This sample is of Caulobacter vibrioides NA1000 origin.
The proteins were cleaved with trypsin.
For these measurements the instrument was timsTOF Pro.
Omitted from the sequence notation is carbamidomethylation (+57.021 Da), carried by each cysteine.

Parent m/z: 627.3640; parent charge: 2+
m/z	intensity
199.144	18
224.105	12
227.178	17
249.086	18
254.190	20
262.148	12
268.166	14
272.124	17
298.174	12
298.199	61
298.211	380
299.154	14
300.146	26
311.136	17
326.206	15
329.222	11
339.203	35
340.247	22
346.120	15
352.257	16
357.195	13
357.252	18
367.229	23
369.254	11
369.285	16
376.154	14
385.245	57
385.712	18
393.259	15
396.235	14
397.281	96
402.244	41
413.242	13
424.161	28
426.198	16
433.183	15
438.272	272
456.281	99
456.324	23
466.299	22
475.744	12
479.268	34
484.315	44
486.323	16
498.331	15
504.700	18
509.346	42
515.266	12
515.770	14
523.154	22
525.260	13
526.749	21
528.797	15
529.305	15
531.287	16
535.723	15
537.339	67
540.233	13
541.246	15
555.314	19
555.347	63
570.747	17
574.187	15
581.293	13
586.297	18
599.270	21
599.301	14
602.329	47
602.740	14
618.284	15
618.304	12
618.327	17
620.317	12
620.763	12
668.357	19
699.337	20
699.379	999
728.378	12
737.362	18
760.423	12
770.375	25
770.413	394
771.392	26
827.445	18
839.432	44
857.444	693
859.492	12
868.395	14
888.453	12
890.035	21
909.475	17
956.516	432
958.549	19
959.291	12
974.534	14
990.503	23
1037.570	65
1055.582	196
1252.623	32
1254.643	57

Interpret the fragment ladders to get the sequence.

The neutral mass of the precursor (m/z 627.3640, 2+) is 1252.713 Da.

Stepping through the y ions from the C-terminus, beginning from water plus a proton (19.018):
y? 402.244: +383.226 = an unassigned stretch
y? 531.287: +129.043 = E
y? 602.329: +71.042 = A
y? 699.379: +97.050 = P
y? 770.413: +71.034 = A
y? 857.444: +87.031 = S
y? 956.516: +99.072 = V
y? 1055.582: +99.066 = V
From the last y ion up to MH+: 198.14 = a mass that would fit V + V

Reading from the N-terminal end, the b series starts at a proton (1.007):
b2 199.144: +198.137 = a mass that would fit V + V
b3 298.211: +99.067 = V
b4 397.281: +99.070 = V
b5 484.315: +87.034 = S
b6 555.347: +71.032 = A

Result: {198.137}VVSAPAE{383.226}, incomplete where a mass is shown.

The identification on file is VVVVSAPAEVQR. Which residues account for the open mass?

198.137: VV, 198.137 by calculation
383.226: VQR, 383.228 by calculation
The peptide's calculated mass is 1252.714 Da.

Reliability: 99%
Peak labels: 699.379 -> y6, 857.444 -> y8, 956.516 -> y9, 770.413 -> y7, 298.211 -> b3, 1055.582 -> y10, 397.281 -> b4, 537.339 -> b6-H2O, 1037.570 -> y10-H2O, 555.347 -> b6, 385.245 -> int VVVS, 602.329 -> y5, 839.432 -> y8-H2O, 484.315 -> b5, 402.244 -> y3, 466.299 -> b5-H2O, 385.712 -> y7 2+, 199.144 -> b2, 369.285 -> a4, 531.287 -> y4